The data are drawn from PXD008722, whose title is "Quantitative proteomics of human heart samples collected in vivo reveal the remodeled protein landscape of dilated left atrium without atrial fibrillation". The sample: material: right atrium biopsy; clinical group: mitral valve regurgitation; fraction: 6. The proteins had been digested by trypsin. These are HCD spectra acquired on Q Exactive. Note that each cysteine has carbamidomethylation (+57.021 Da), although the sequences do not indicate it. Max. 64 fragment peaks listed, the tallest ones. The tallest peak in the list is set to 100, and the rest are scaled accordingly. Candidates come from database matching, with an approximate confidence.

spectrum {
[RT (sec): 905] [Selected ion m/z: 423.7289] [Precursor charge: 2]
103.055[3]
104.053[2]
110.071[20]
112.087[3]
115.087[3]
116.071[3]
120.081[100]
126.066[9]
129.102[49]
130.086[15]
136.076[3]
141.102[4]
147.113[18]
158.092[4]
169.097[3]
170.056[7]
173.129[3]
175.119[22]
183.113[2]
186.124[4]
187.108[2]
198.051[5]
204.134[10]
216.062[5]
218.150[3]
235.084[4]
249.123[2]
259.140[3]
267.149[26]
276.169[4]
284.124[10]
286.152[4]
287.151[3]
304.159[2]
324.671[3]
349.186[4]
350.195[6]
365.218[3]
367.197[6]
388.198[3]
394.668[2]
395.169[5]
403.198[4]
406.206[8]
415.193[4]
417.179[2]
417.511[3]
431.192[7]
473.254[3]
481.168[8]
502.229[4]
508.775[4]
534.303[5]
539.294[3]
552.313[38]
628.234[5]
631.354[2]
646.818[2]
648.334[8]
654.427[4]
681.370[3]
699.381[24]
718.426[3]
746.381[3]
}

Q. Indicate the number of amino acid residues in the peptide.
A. The peptide is 7 residues long.

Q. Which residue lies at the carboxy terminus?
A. Lysine (K).

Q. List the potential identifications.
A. FFKGYGK (confidence 0.98)

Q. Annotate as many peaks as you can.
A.
m/z 120.081: immonium F
m/z 129.102: y1-H2O
m/z 130.086: y1-NH3
m/z 136.076: immonium Y
m/z 147.113: y1
m/z 186.124: y2-H2O
m/z 187.108: y2-NH3
m/z 204.134: y2
m/z 267.149: a2
m/z 276.169: FK internal
m/z 349.186: y3-H2O
m/z 350.195: y6^2
m/z 367.197: y3
m/z 406.206: y4-H2O
m/z 552.313: y5
m/z 699.381: y6

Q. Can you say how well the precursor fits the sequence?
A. By calculation the m/z is 423.7291, which means an error of -0.4 ppm.